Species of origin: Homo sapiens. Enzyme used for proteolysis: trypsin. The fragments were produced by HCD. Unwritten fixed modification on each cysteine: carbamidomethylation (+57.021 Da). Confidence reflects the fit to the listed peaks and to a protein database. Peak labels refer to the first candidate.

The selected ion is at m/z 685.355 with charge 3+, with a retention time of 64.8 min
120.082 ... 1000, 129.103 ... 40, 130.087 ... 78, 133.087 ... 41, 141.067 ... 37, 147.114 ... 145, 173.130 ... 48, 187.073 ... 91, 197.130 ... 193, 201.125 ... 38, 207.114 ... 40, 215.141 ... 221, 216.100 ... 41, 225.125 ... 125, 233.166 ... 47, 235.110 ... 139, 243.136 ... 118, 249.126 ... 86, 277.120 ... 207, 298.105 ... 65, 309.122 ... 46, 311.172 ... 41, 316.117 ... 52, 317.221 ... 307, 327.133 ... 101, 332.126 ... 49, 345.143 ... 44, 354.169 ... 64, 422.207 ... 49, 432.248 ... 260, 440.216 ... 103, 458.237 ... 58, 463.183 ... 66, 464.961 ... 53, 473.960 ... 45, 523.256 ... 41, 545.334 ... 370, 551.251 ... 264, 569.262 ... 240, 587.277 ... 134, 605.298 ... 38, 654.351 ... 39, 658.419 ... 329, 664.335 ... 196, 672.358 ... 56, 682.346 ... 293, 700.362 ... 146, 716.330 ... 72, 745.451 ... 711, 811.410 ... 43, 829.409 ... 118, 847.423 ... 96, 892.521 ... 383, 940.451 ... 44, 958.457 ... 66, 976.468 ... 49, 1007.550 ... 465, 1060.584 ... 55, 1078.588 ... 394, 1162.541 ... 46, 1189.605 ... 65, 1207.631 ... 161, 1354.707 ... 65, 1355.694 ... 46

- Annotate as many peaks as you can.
  147.114 y1 +K
317.221 y3 +GI
432.248 y4 +D
545.334 y5 +L
658.419 y6 +L
745.451 y7 +S
892.521 y8 +F
1007.550 y9 +D
1078.588 y10 +A
1207.631 y11 +E
1354.707 y12 +F
243.136 b2 +EL
587.277 b6
700.362 b7 +L
847.423 b8 +F
976.468 b9 +E
1162.541 b11 +AD
129.103 y1-18
130.087 y1-17
1060.584 y10-18
225.125 b2-18
354.169 b3-18
569.262 b6-18
682.346 b7-18
829.409 b8-18
958.457 b9-18
215.141 a2
672.358 a7
173.130 internal SL-28
187.073 internal EG
201.125 internal SL
207.114 internal FS-28
216.100 internal GGT
235.110 internal FS
249.126 internal FE-28
277.120 internal FE
298.105 internal EAD-18
316.117 internal EAD
345.143 internal EGGT
463.183 internal FEAD
120.082 imm. F

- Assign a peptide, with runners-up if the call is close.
  ELEGGTLFEADFSLLDGIK
Posterior probability: 0.99
Next best: none in contention

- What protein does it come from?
  Polyunsaturated fatty acid lipoxygenase ALOX15 (ALOX15, P16050), residues 267 to 285.

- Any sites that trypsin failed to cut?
  No.

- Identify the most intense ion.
  For m/z 120.082, the assignment is imm. F: the immonium ion of phenylalanine.

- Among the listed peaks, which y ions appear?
  y1, y3, y4, y5, y6, y7, y8, y9, y10, y11 and y12.